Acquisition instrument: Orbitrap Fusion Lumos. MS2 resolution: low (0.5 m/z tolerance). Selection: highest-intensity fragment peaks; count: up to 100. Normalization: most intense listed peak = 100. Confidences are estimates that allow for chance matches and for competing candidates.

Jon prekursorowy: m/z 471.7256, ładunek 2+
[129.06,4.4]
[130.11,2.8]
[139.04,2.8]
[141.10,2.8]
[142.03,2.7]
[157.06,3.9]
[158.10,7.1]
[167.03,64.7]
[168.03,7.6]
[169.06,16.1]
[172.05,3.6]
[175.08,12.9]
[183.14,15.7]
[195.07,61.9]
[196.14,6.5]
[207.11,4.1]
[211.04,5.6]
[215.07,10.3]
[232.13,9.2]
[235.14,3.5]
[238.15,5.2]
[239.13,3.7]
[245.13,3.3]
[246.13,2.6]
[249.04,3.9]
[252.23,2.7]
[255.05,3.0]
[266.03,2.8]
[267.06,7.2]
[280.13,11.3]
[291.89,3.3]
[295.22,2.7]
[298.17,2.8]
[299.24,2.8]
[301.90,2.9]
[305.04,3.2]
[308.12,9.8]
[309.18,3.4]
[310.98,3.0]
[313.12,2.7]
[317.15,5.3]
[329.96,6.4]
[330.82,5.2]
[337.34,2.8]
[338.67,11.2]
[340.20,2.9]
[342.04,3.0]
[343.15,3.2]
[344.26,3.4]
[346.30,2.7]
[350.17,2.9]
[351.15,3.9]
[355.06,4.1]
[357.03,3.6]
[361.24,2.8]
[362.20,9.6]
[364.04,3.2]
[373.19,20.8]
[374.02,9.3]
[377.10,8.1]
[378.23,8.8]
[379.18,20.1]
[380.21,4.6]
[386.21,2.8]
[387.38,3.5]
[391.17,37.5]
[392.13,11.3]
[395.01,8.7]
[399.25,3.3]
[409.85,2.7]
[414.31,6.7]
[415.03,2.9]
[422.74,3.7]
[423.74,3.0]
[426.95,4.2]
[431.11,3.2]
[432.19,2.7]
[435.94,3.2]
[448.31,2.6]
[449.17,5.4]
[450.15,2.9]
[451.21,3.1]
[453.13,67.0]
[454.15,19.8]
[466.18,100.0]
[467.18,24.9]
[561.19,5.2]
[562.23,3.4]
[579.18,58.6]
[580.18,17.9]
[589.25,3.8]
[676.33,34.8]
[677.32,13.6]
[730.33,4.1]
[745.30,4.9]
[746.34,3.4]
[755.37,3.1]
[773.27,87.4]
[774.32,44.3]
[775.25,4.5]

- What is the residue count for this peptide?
  The peptide is 8 residues long.

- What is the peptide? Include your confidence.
  - VS[+79.9663]PLSFGR (prob. 0.99)

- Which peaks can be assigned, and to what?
  466.18 → y4
579.18 → y5
676.33 → y6
467.18 → y4+i
373.19 → y7-H3PO4²⁺
379.18 → y3 or b4-H3PO4
580.18 → y5+i
169.06 → b2-H3PO4
677.32 → y6+i
175.08 → y1
338.67 → y6²⁺
215.07 → y2-NH3
362.20 → y3-NH3
232.13 → y2
267.06 → b2
158.10 → y1-NH3
745.30 → y7-H3PO4
157.06 → y1-H2O
249.04 → b2-H2O
364.04 → b3
266.03 → b3-H3PO4

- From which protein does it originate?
  Caveolae-associated protein 2 (Cavin2, Q63918), residues 292 to 299.

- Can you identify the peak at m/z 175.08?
  Ion y1 is the peak at m/z 175.08: the last residue (R), charge 1+.